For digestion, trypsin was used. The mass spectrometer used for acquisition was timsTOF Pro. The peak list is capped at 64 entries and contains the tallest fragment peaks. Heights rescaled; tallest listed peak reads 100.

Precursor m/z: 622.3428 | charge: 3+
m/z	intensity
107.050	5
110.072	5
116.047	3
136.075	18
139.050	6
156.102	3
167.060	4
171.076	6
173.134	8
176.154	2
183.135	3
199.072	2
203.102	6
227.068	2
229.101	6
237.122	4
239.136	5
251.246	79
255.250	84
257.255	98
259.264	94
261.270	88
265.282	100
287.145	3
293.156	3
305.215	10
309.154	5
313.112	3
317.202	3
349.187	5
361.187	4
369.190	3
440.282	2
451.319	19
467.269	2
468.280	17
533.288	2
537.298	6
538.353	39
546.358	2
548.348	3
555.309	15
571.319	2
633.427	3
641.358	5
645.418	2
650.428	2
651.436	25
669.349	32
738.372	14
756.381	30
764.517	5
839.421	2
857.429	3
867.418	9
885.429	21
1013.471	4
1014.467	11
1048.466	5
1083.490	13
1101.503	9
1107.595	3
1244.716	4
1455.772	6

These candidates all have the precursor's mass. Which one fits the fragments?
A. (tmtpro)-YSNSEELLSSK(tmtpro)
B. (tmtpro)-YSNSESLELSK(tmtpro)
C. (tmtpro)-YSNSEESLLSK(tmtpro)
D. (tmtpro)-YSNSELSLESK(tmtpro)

It is C, (tmtpro)-YSNSEESLLSK(tmtpro). Counting the matched b and y ions gives 8 for A, 8 for B, 11 for C and 7 for D.

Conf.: 0.99
Annotation: imm. Y (136.075) | cleaved tag (305.215) | a1 (440.282) | y1 (451.319) | b1 (468.280) | b2-H2O (537.298) | y2 (538.353) | b2 (555.309) | y3-H2O (633.427) | a3 (641.358) | y3 (651.436) | b3 (669.349) | b4-H2O (738.372) | b4 (756.381) | y4 (764.517) | a5 (857.429) | b5-H2O (867.418) | b5 (885.429) | b6 (1014.467) | b7-H2O (1083.490) | b7 (1101.503)